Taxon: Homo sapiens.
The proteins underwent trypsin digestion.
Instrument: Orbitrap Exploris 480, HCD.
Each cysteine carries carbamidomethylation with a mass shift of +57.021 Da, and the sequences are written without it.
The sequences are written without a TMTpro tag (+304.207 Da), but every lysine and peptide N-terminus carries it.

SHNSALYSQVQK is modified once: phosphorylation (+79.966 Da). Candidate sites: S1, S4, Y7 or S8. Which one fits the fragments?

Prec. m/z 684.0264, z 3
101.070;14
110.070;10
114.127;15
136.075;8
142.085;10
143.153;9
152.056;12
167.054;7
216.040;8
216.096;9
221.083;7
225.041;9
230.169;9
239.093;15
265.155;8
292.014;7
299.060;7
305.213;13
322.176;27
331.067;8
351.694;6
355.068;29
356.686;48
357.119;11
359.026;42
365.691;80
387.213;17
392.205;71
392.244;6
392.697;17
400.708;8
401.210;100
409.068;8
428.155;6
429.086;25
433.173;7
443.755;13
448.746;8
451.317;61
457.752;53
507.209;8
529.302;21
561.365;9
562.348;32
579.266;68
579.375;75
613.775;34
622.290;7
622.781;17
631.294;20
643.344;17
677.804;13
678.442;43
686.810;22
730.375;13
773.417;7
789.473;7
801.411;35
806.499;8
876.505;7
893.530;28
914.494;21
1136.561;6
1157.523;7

The modification is placed on Y7, which gives SHNSALY(+79.97)SQVQK. The ion evidence from b7++ at 579.266, y5 at 893.530 and b7 at 1157.523 matches a modified Y7 and not a modification on S8. Modification at Y7 explains b4++ at 365.691, b5++ at 401.210 and b6++ at 457.752; modification at S4 does not. The evidence from b4++ at 365.691, b5++ at 401.210 and b6++ at 457.752 fits Y7 and not S1.

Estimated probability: 99%
What each peak is: 401.210 -> b5++, 365.691 -> b4++, 579.375 -> y2, 392.205 -> b5-H2O++, 579.266 -> b7++, 451.317 -> y1, 457.752 -> b6++, 356.686 -> b4-H2O++, 678.442 -> y3, 801.411 -> b5, 613.775 -> b8-H2O++, 562.348 -> y2-NH3, 893.530 -> y5, 322.176 -> b3++, 686.810 -> b9++, 529.302 -> b2, 914.494 -> b6, 643.344 -> b3, 622.781 -> b8++, 392.697 -> b5-NH3++, 101.070 -> Imm-Q, 730.375 -> b4, 305.213 -> intact tag, 677.804 -> b9-H2O++, 357.119 -> internal LY(+79.97), 110.070 -> Imm-H, 561.365 -> y2-H2O, 216.096 -> internal SQ, 265.155 -> b2++, 136.075 -> Imm-Y, 448.746 -> b6-H2O++, 806.499 -> y4, 331.067 -> internal Y(+79.97)S, 216.040 -> Imm-Y(ph), 789.473 -> y4-NH3, 876.505 -> y5-NH3, 1157.523 -> b7, 773.417 -> a5, 1136.561 -> y6, 392.244 -> b1, 428.155 -> internal ALY(+79.97)